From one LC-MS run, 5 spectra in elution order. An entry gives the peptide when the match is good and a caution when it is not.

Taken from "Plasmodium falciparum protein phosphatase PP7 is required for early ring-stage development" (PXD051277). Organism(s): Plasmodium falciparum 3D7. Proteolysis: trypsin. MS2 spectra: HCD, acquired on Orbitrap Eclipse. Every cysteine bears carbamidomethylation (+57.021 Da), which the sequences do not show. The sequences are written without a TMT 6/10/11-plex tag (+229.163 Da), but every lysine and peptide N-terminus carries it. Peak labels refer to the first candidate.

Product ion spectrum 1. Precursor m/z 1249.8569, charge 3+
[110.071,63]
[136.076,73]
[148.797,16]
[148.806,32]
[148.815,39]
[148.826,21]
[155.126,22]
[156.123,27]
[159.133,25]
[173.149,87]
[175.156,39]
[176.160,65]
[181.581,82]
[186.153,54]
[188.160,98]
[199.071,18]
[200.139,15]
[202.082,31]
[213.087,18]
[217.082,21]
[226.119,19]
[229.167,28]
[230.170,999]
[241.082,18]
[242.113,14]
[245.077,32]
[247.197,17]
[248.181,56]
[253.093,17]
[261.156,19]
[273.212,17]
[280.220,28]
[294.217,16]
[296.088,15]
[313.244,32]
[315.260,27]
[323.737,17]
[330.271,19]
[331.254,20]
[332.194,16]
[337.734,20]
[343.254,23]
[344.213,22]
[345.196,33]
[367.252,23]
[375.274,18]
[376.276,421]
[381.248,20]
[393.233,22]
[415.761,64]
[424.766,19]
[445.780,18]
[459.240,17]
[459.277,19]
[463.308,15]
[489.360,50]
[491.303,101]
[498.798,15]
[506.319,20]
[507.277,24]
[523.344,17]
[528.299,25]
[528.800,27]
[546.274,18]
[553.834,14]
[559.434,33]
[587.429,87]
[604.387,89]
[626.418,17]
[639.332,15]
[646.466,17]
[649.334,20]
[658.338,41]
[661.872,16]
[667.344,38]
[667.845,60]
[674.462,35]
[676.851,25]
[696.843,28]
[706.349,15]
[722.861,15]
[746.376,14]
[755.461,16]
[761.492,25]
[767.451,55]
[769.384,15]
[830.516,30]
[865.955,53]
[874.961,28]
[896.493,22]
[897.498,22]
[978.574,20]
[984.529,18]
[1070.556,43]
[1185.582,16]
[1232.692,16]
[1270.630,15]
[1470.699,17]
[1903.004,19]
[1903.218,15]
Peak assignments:
| m/z | ion |
|---|---|
| 376.276 | y1 +K |
| 491.303 | y2 +D |
| 604.387 | y3 +L |
| 767.451 | y4 +Y |
| 896.493 | y5 +E |
| 1070.556 | y7 +SS |
| 1185.582 | y8 +D |
| 587.429 | b1 +K |
| 294.217 | b1 2+ |
| 674.462 | b2 +S |
| 337.734 | b2 2+ |
| 761.492 | b3 +S |
| 381.248 | b3 2+ |
| 830.516 | b4-H3PO4 |
| 415.761 | b4-H3PO4 2+ |
| 459.277 | b5-H3PO4 2+ |
| 559.434 | a1 |
| 646.466 | a2 |
| 136.076 | immonium Y |
| 230.170 | tag ion |
| 897.498 | y5 iso1 |
Assignment: KSSS(+79.97)SS(+79.97)S(+79.97)YDEGSSNLSNM(+15.99)DSSEYLDK
Assignment confidence: 0.15
Other contenders: KSSSS(+79.97)S(+79.97)SY(+79.97)DEGSSNLSNM(+15.99)DSSEYLDK - 0.10; KSSSS(+79.97)SS(+79.97)Y(+79.97)DEGSSNLSNM(+15.99)DSSEYLDK - 0.10; KSSSS(+79.97)S(+79.97)SYDEGSSNLS(+79.97)NM(+15.99)DSSEYLDK - 0.05; another sequence or form - 0.60

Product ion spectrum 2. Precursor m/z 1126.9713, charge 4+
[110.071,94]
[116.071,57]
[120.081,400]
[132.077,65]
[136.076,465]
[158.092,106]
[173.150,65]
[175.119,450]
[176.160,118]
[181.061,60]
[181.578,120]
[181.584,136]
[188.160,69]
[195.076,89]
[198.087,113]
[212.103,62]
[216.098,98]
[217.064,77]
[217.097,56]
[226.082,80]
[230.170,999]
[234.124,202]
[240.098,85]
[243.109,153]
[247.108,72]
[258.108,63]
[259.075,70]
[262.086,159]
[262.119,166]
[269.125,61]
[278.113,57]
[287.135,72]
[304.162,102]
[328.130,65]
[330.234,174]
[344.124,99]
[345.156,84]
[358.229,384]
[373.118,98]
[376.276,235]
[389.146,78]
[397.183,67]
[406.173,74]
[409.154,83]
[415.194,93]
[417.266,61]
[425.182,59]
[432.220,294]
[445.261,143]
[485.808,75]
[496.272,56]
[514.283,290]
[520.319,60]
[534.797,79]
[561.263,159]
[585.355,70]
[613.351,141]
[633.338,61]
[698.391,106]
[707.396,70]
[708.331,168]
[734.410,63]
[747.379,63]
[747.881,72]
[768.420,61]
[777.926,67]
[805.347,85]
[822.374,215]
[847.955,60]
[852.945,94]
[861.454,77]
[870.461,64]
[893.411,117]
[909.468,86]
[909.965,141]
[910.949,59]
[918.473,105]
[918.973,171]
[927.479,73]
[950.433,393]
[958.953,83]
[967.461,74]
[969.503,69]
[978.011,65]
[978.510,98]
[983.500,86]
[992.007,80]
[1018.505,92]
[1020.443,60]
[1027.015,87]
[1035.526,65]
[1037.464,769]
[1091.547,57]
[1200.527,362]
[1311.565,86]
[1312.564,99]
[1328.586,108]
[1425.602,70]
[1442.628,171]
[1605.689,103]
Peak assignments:
| m/z | ion |
|---|---|
| 175.119 | y1 +R |
| 304.162 | y2 +E |
| 432.220 | y3 +Q |
| 561.263 | y4 +E |
| 708.331 | y5 +F |
| 822.374 | y6 +N |
| 893.411 | y7 +A |
| 950.433 | y8 +G |
| 1037.464 | y9 +S |
| 1200.527 | y10 +Y |
| 1328.586 | y11 +Q |
| 1442.628 | y12 +N |
| 1605.689 | y13 +Y |
| 358.229 | b1 +Q |
| 445.261 | b2 +S |
| 534.797 | b5 2+ +S(+79.97)VK |
| 158.092 | y1-NH3 |
| 287.135 | y2-NH3 |
| 415.194 | y3-NH3 |
| 805.347 | y6-NH3 |
| 1020.443 | y9-NH3 |
| 1311.565 | y11-NH3 |
| 1425.602 | y12-NH3 |
| 514.283 | b3-H3PO4 |
| 613.351 | b4-H3PO4 |
| 485.808 | b5-H3PO4 2+ |
| 633.338 | b7-H3PO4 2+ |
| 747.379 | b9-H3PO4 2+ |
| 330.234 | a1 |
| 417.266 | a2 |
| 198.087 | internal SQ-H2O |
| 216.098 | internal SQ |
| 234.124 | internal NF-CO |
| 240.098 | internal EQ-H2O |
| 243.109 | internal QN |
| 258.108 | internal EQ |
| 262.086 | internal M(+15.99)N |
| 262.119 | internal NF |
| 278.113 | internal YN |
| 406.173 | internal YNQ |
| 409.154 | internal M(+15.99)NF |
| 425.182 | internal NFY |
| 120.081 | immonium F |
| 136.076 | immonium Y |
| 230.170 | tag ion |
| 747.881 | b9-H3PO4 2+ iso1 |
| 1312.564 | y11-NH3 iso1 |
Assignment: QSS(+79.97)VKS(+79.97)QNNAS(+79.97)GENFSQM(+15.99)NFYNQYSGANFEQER
Assignment confidence: 0.55
Other contenders: QSS(+79.97)VKS(+79.97)QNNASGENFS(+79.97)QM(+15.99)NFYNQYSGANFEQER - 0.30; QSS(+79.97)VKSQNNAS(+79.97)GENFS(+79.97)QM(+15.99)NFYNQYSGANFEQER - 0.05

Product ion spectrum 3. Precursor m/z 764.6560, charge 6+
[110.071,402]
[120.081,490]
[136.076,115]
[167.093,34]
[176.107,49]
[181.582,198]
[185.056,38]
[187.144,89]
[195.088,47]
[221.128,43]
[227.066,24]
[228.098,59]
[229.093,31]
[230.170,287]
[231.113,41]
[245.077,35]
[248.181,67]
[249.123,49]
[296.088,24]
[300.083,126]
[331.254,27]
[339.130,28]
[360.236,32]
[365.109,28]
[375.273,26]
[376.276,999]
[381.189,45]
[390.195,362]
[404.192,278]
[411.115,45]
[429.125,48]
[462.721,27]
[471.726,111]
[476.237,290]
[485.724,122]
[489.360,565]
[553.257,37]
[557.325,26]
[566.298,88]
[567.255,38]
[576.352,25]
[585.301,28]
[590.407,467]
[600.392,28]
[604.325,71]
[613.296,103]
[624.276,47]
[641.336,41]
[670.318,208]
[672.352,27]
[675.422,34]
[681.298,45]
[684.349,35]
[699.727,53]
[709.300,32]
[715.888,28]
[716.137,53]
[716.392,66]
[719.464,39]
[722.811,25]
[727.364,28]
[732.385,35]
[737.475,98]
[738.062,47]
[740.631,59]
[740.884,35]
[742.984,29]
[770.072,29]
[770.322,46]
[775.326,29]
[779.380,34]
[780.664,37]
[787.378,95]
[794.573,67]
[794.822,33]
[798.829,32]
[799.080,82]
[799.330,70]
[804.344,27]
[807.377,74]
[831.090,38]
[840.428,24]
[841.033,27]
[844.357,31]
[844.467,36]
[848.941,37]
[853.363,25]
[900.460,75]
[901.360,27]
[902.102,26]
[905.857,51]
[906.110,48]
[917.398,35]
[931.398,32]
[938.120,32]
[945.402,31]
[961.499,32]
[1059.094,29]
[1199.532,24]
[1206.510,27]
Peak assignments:
| m/z | ion |
|---|---|
| 376.276 | y1 +K |
| 489.360 | y2 +I |
| 590.407 | y3 +T |
| 737.475 | y4 +F |
| 476.237 | b2 +MD |
| 613.296 | b3 +H |
| 670.318 | b4 +G |
| 807.377 | b5 +H |
| 404.192 | b5 2+ |
| 485.724 | b6 2+ +Y |
| 567.255 | b7 2+ +Y |
| 624.276 | b8 2+ +N |
| 681.298 | b9 2+ +N |
| 719.464 | y4-H2O |
| 360.236 | y4-H2O 2+ |
| 722.811 | b10-H2O 2+ |
| 853.363 | b13-H3PO4 2+ |
| 585.301 | a3 |
| 779.380 | a5 |
| 167.093 | internal HG-CO |
| 195.088 | internal HG |
| 221.128 | internal FT-CO |
| 227.066 | internal ED-H2O |
| 229.093 | internal NN |
| 231.113 | internal FT-H2O |
| 245.077 | internal ED |
| 249.123 | internal FT |
| 110.071 | immonium H |
| 120.081 | immonium F |
| 136.076 | immonium Y |
| 230.170 | tag ion |
Assignment: MDHGHYYNNTSSS(+79.97)HHNNNAHGNNNEDEDSDEFTIK
Assignment confidence: 0.20
Other contenders: MDHGHYYNNT(+79.97)SSSHHNNNAHGNNNEDEDSDEFTIK - 0.20; MDHGHYYNNTSS(+79.97)SHHNNNAHGNNNEDEDSDEFTIK - 0.15; MDHGHYYNNTS(+79.97)SSHHNNNAHGNNNEDEDSDEFTIK - 0.15; another sequence or form - 0.30

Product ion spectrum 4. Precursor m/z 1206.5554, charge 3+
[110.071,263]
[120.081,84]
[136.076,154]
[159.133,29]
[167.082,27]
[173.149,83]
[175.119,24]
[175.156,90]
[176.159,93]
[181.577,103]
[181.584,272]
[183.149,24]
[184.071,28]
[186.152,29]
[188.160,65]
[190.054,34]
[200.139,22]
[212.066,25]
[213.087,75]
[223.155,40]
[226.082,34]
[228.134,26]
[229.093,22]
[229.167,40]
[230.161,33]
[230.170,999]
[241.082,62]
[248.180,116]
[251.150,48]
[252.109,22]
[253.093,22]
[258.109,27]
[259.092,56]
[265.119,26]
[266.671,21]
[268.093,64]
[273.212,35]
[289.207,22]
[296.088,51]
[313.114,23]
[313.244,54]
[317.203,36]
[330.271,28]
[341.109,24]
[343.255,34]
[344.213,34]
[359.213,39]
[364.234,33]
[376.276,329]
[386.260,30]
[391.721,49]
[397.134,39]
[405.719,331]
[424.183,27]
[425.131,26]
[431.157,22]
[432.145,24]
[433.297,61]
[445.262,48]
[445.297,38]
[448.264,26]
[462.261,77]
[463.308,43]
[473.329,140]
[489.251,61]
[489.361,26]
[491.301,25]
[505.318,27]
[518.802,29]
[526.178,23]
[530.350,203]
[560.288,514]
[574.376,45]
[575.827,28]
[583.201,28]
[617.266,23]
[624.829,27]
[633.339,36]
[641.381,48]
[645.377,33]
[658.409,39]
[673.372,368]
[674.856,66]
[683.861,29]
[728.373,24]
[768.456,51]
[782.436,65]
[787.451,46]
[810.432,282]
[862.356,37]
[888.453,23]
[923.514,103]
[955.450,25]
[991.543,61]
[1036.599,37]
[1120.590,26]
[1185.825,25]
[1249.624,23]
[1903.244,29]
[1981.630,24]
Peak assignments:
| m/z | ion |
|---|---|
| 376.276 | y1 +K |
| 473.329 | y2 +P |
| 530.350 | y3 +G |
| 658.409 | y4 +Q |
| 787.451 | y5 +E |
| 991.543 | y7 +GF |
| 1120.590 | y8 +E |
| 1249.624 | y9 +E |
| 317.203 | b1 +S |
| 445.262 | b2 +Q |
| 560.288 | b3 +D |
| 673.372 | b4 +I |
| 810.432 | b5 +H |
| 405.719 | b5 2+ |
| 923.514 | b6 +I |
| 462.261 | b6 2+ |
| 1036.599 | b7 +L |
| 518.802 | b7 2+ |
| 575.827 | b8 2+ +N |
| 633.339 | b9 2+ +D |
| 683.861 | b10 2+ +T |
| 641.381 | y4-NH3 |
| 624.829 | b9-NH3 2+ |
| 674.856 | b10-H2O 2+ |
| 289.207 | a1 |
| 645.377 | a4 |
| 782.436 | a5 |
| 200.139 | internal LN-CO |
| 223.155 | internal IH-CO |
| 228.134 | internal LN |
| 241.082 | internal EE-H2O |
| 251.150 | internal IH |
| 258.109 | internal EQ |
| 259.092 | internal EE |
| 364.234 | internal IHI |
| 110.071 | immonium H |
| 120.081 | immonium F |
| 136.076 | immonium Y |
| 230.170 | tag ion |
Assignment: SQDIHILNDTY(+79.97)LY(+79.97)VTSDEEGFEQGPK via the M+1 peak
Assignment confidence: 0.25
Other contenders: SQDIHILNDTY(+79.97)LYVTS(+79.97)DEEGFEQGPK via the M+1 peak - 0.10; SQDIHILNDTYLY(+79.97)VTS(+79.97)DEEGFEQGPK via the M+1 peak - 0.10; SQDIHILNDTY(+79.97)LYVT(+79.97)SDEEGFEQGPK via the M+1 peak - 0.10; another sequence or form - 0.45

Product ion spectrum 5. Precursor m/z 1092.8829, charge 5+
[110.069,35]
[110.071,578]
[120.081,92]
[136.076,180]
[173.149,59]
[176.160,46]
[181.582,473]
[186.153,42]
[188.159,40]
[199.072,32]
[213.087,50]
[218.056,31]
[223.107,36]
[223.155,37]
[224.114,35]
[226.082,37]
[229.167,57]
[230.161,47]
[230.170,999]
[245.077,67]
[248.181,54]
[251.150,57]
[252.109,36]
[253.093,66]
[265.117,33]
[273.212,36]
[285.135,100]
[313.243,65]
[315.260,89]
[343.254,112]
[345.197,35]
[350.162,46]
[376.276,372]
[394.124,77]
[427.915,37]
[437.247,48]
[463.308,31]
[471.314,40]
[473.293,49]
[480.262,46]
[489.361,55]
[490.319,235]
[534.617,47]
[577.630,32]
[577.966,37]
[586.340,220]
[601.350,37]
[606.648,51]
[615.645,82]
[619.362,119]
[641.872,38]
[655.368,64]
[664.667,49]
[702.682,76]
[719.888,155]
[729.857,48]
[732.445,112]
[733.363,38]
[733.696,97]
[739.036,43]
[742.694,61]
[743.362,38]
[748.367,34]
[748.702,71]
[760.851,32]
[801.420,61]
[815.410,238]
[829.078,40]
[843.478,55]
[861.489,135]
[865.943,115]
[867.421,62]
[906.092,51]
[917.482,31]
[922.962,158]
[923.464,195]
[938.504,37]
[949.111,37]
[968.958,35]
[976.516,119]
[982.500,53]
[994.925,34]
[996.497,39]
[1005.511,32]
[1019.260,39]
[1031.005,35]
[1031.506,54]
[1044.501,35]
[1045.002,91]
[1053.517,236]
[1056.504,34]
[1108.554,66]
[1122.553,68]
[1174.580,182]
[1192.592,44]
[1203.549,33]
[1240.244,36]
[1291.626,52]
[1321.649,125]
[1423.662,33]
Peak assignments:
| m/z | ion |
|---|---|
| 376.276 | y1 +K |
| 490.319 | y2 +N |
| 619.362 | y3 +E |
| 732.445 | y4 +L |
| 861.489 | y5 +E |
| 976.516 | y6 +D |
| 343.254 | b1 +L |
| 471.314 | b2 +Q |
| 586.340 | b3 +D |
| 815.410 | b5 +ND |
| 655.368 | b7 2+ +KH |
| 437.247 | b7 3+ |
| 719.888 | b8 2+ +E |
| 480.262 | b8 3+ |
| 801.420 | b9 2+ +Y |
| 534.617 | b9 3+ |
| 865.943 | b10 2+ +E |
| 577.630 | b10 3+ |
| 922.962 | b11 2+ +N |
| 615.645 | b11 3+ |
| 996.497 | b12 2+ +F |
| 664.667 | b12 3+ |
| 1053.517 | b13 2+ +N |
| 702.682 | b13 3+ |
| 748.367 | b14 3+ +H |
| 829.078 | b16 3+ +LE |
| 867.421 | b17 3+ +D |
| 473.293 | y2-NH3 |
| 601.350 | y3-H2O |
| 843.478 | y5-H2O |
| 1174.580 | y8-H3PO4 |
| 1321.649 | y9-H3PO4 |
| 729.857 | y10-H3PO4 2+ |
| 968.958 | y14-H3PO4 2+ |
| 1045.002 | b13-NH3 2+ |
| 1291.626 | b17-H2O 2+ |
| 315.260 | a1 |
| 223.155 | internal HL-CO |
| 224.114 | internal NH-CO |
| 245.077 | internal ED |
| 251.150 | internal HL |
| 252.109 | internal NH |
| 253.093 | internal DH |
| 265.117 | internal TY |
| 285.135 | internal HF |
| 394.124 | internal YDD |
| 110.071 | immonium H |
| 120.081 | immonium F |
| 136.076 | immonium Y |
| 230.170 | tag ion |
| 577.966 | b10 3+ iso1 |
| 748.702 | b14 3+ iso1 |
| 923.464 | b11 2+ iso1 |
Assignment: LQDNDKHEYENFNHLEDDESTYDDLSYDHFT(+79.97)DDELENK via the M+1 peak
Assignment confidence: 0.90